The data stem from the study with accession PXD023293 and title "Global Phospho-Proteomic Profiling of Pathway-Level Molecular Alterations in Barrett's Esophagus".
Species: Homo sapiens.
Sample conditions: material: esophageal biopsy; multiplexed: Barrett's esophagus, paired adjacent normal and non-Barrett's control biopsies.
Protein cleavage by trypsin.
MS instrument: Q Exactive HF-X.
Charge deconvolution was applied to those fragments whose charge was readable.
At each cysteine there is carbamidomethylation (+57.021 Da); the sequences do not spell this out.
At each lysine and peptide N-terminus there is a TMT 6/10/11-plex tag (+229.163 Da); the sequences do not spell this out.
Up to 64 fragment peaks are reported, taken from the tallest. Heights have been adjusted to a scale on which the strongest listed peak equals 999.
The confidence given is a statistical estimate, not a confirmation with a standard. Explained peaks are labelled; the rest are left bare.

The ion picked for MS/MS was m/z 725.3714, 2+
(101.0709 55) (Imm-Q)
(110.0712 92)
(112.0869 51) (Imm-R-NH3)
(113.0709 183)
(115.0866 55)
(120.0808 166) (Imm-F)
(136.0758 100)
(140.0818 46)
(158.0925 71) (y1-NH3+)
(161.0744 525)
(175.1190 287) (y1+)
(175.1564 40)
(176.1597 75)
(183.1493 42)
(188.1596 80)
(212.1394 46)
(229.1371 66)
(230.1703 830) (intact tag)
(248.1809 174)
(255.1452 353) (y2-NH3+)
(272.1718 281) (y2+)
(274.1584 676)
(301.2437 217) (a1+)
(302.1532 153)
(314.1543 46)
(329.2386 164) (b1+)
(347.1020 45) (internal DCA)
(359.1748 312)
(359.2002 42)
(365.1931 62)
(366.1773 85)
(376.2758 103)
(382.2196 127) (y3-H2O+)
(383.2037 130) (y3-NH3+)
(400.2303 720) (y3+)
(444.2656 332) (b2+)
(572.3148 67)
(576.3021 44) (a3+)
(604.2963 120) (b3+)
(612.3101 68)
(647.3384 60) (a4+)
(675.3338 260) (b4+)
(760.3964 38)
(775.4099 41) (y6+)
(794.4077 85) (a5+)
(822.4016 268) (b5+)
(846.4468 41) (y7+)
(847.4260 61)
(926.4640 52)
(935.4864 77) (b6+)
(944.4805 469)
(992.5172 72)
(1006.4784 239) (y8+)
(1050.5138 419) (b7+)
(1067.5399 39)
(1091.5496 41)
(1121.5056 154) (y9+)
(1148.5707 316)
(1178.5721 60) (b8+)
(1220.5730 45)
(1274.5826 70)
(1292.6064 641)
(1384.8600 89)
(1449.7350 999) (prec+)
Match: VDCAFLDQPR
How sure: high
Calculated mass: 1448.7285 Da | Precursor mass error: -0.2 ppm | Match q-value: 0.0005 | Protein: Potassium-transporting ATPase subunit beta (ATP4B, P51164) | Residues: 199-208 | Observed mass: 1448.728 Da | Residues whose order the peaks leave open: none